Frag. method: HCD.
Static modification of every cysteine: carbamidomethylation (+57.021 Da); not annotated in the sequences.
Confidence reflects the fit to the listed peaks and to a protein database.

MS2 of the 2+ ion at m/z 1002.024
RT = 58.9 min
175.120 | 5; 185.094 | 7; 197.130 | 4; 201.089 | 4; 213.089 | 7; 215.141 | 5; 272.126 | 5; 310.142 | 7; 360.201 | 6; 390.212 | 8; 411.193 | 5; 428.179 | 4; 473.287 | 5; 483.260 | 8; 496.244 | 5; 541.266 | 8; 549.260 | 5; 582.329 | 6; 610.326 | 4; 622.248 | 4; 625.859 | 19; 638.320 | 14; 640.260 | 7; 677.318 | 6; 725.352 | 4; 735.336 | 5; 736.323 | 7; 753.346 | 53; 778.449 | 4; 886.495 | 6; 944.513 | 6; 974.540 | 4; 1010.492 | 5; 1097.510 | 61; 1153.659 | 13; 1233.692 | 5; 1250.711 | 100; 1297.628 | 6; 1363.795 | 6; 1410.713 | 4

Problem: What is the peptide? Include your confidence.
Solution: DPPDTNLPPGINLWLGQR
Probability: 0.99

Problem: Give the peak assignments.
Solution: 175.120 (y1), 185.094 (a2), 213.089 (b2), 310.142 (b3), 360.201 (y3), 411.193 (internal PPDT), 428.179 (internal PDTN), 473.287 (y4), 541.266 (internal PDTNL), 622.248 (b6-H2O), 625.859 (y11^2), 638.320 (internal PPDTNL), 640.260 (b6), 725.352 (a7), 735.336 (b7-H2O), 736.323 (b7-NH3), 753.346 (b7), 886.495 (y7), 944.513 (y17^2), 1153.659 (y10), 1233.692 (y11-NH3), 1250.711 (y11), 1363.795 (y12)